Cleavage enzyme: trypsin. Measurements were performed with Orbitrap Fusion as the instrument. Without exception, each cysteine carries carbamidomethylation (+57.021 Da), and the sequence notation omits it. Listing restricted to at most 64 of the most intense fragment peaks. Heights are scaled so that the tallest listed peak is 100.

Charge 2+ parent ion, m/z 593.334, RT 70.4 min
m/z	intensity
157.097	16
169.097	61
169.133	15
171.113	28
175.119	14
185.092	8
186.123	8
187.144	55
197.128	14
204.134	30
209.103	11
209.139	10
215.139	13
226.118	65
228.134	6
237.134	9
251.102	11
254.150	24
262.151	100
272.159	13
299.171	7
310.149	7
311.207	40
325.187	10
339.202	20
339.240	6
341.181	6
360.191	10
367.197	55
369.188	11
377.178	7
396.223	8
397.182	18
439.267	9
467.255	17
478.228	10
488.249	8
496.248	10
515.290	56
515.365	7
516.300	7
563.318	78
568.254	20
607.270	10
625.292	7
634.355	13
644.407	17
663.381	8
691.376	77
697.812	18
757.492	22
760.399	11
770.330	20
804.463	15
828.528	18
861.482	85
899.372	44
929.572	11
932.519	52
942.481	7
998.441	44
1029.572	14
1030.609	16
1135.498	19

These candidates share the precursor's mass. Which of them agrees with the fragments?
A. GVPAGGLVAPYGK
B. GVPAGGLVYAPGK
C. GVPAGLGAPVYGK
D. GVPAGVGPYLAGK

Option C: GVPAGLGAPVYGK. Per candidate, the matched b and y ions number 11 for A, 10 for B, 13 for C and 9 for D.

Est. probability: 99%
Ion assignments: y2 at 204.134, y3 at 367.197, y5 at 563.318, y6 at 634.355, y7 at 691.376, y8 at 804.463, y9 at 861.482, y10 at 932.519, y11 at 1029.572, y11 2+ at 515.290, b2 at 157.097, b3 at 254.150, b4 at 325.187, y2-H2O at 186.123, int(PAG) at 226.118, int(GLG) at 228.134, int(AGLG) at 299.171, int(PAGL) at 339.202, int(PVY) at 360.191, int(PAGLG) at 396.223
Likely co-fragmented peptide: GITISTAHVEYETDSR [z=3] - b2 at 171.113, y1 at 175.119, y2 at 262.151, b3 at 272.159, y3 at 377.178, y4 at 478.228, y5 at 607.270, y6 at 770.330, y7 at 899.372, y8 at 998.441, y9 at 1135.498